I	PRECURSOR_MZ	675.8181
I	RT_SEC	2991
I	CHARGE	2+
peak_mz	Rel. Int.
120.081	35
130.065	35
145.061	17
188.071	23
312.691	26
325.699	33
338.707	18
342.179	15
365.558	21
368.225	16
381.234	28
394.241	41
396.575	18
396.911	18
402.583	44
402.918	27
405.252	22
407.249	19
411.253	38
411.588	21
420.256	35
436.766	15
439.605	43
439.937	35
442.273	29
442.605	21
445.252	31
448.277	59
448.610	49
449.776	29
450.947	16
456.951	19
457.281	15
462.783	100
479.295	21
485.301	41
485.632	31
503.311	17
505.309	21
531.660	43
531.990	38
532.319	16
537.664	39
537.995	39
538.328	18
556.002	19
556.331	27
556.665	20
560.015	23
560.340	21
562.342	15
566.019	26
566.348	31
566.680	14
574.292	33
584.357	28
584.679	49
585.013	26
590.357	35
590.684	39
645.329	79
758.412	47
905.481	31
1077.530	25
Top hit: SGEGDFLAEGGGVR [very strong]
Mods: none
Chemical formula: C56H87N17O22
Monoisotopic mass: 1349.6212 Da
Share of listed intensity explained: 16%
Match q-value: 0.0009
Measured neutral mass: 1349.622 Da
Fragment assignments: 445.25 (y5) | 574.29 (y6) | 645.33 (y7) | 758.41 (y8) | 905.48 (y9) | 1077.53 (y11) | 145.06 (b2) | 120.08 (immonium F)

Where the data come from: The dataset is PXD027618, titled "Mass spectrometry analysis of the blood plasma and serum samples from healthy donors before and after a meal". Sample: Homo sapiens. The workflow contained no protease digestion step. Measured on Q Exactive HF.